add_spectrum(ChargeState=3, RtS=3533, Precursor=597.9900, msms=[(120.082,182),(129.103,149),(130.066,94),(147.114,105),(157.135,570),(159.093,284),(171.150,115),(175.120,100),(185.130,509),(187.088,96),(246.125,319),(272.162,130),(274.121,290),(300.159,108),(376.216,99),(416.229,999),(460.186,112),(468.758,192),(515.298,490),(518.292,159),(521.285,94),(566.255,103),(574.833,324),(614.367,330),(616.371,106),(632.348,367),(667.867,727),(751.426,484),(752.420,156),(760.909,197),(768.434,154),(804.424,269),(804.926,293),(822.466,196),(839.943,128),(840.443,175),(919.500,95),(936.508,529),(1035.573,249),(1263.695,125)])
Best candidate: IASWADLVNAHVVPGSGV
Confidence in the match: highly likely
Modified residues: none | Elemental formula: C81H126N22O24 | Theoretical neutral mass: 1790.9315 Da | Protein match: Uridine 5'-monophosphate synthase (UMPS, P11172) | Location: 333-350 | Species: Homo sapiens | Neutral mass: 1790.948 Da
What each peak is: a2 = 157.135 | immonium W = 159.093 | b2 = 185.130 | internal SW-28 = 246.125 | b3 = 272.162 | internal SW = 274.121 | internal ADL = 300.159 | y8^2+ = 376.216 | internal SWAD = 460.186 | y10^2+ = 468.758 | y11^2+ = 518.292 | y12^2+ = 574.833 | y13^2+ = 632.348 | y14^2+ = 667.867 | y8 = 751.426 | y15^2+ = 760.909 | y16^2+ = 804.424 | y16^2+ isotope = 804.926 | y9 = 822.466 | y17^2+ = 839.943 | y17^2+ isotope = 840.443 | y10 = 936.508 | y11 = 1035.573 | y13 = 1263.695

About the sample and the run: The sample was taken from Homo sapiens. MS2 fragmentation method: HCD.